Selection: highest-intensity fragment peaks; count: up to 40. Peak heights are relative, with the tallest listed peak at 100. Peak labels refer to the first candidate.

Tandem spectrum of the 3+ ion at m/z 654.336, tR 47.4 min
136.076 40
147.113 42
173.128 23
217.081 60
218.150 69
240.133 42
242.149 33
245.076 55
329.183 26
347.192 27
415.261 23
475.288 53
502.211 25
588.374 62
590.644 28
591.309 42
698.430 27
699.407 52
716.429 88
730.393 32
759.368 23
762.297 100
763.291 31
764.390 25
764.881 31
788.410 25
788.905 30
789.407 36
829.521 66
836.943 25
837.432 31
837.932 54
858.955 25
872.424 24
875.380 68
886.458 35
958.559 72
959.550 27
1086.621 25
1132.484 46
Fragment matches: 147.113: y1 +K, 218.150: y2 +A, 347.192: y3 +E, 475.288: y4 +K, 588.374: y5 +L, 716.429: y6 +Q, 829.521: y7 +I, 415.261: y7²⁺, 958.559: y8 +E, 1086.621: y9 +Q, 730.393: y12²⁺ +MEL, 858.955: y14²⁺ +EK, 245.076: b2 +DE, 502.211: b4 +EK, 762.297: b6 +ME, 875.380: b7 +L, 1132.484: b9 +QE, 872.424: b14²⁺, 329.183: y3-H2O, 699.407: y6-NH3, 217.081: a2, 242.149: int(LQ)
Sequence: DEEKMELQEIQLKEAK
Certainty: 50%
Next best: DEEKMEIQEIQLKEAK (50%)
Measured neutral mass: 1959.986 Da

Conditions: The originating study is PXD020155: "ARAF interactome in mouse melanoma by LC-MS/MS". The sample was sourced from Mus musculus. Recorded for this sample: strain: NRAS-mutated mouse melanoma cells; material: cultured melanoma cells; medium: HAM F-12 with 10% fetal bovine serum; extract: anti-ARAF immunoprecipitation, on-bead tryptic digest. Digestion enzyme: trypsin. Fragmentation: HCD; instrument: Q Exactive HF-X.